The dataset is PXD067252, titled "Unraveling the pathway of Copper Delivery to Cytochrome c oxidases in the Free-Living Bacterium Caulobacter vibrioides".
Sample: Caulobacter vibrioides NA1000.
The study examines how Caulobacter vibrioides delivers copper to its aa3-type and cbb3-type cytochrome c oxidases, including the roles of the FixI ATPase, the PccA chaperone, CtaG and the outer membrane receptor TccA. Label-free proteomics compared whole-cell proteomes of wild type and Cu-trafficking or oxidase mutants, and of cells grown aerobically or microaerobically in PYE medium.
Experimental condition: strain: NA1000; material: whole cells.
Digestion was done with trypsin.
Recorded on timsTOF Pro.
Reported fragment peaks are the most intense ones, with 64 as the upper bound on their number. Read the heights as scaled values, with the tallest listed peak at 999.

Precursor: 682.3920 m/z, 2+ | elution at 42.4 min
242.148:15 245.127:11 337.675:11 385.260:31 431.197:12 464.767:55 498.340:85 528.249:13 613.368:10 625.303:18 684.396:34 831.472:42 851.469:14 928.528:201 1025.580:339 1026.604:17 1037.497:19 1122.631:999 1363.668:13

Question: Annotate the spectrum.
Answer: 385.260 -> y3, 498.340 -> y4, 613.368 -> y5, 831.472 -> y7, 928.528 -> y8, 464.767 -> y8++, 1025.580 -> y9, 1122.631 -> y10, 242.148 -> b2, 245.127 -> internal PF, 528.249 -> internal PPFAD, 625.303 -> internal PPPFAD

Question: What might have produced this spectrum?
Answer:
- IQPPPFADLPLR (99%)

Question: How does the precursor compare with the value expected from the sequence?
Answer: Error +2.5 ppm vs. calculated m/z 682.3903.

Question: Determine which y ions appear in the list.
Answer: y3, y4, y5, y7, y8, y9 and y10.